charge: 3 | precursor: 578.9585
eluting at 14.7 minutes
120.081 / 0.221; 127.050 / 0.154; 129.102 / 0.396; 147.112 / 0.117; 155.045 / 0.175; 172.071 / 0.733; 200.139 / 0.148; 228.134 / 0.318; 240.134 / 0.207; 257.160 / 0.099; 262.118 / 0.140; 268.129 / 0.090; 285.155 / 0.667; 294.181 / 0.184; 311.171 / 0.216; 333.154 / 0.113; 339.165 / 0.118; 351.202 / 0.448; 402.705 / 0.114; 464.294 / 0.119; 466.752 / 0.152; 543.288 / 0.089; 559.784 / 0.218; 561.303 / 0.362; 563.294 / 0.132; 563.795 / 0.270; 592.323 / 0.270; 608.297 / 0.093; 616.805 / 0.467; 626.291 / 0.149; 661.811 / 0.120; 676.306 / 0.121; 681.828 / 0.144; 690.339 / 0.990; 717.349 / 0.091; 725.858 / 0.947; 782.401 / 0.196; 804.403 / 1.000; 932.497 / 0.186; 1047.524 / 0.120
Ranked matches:
1. GNLAFNADKPDGTMRK (99%)
Precursor mass error: +1.0 ppm
Intensity explained: 76%
Bonds covered: 10 of 15
From protein: GDP-L-fucose synthase (fcl, B2URI8)
Protein positions: 309-324
Observed mass: 1733.854 Da
Order not shown by the fragments: G1-N2, P10-D11, G12-R15
What each peak is: 147.112 = y1+, 592.323 = y5+, 804.403 = y7+, 402.705 = y7++, 932.497 = y8+, 466.752 = y8++, 1047.524 = y9+, 559.784 = y10++, 616.805 = y11++, 690.339 = y12++, 725.858 = y13++, 782.401 = y14++, 172.071 = b2+, 285.155 = b3+, 129.102 = y1-H2O+, 608.297 = y11-NH3++, 681.828 = y12-NH3++, 717.349 = y13-NH3++, 155.045 = b2-NH3+, 268.129 = b3-NH3+, 339.165 = b4-NH3+, 257.160 = a3+, 200.139 = int. NL-CO, 228.134 = int. NL, 262.118 = int. FN, 333.154 = int. AFN, 120.081 = Imm-F

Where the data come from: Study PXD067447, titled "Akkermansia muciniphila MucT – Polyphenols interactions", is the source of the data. In terms of species, the sample is from Akkermansia muciniphila ATCC BAA-835. The sample: strain: MucT (ATCC BAA-835); material: cells; medium: basal medium; treatment: vehicle control; time: 21 h. Digestion enzyme: trypsin. The fragmentation method was HCD, and the measurements were made on Orbitrap Exploris 480.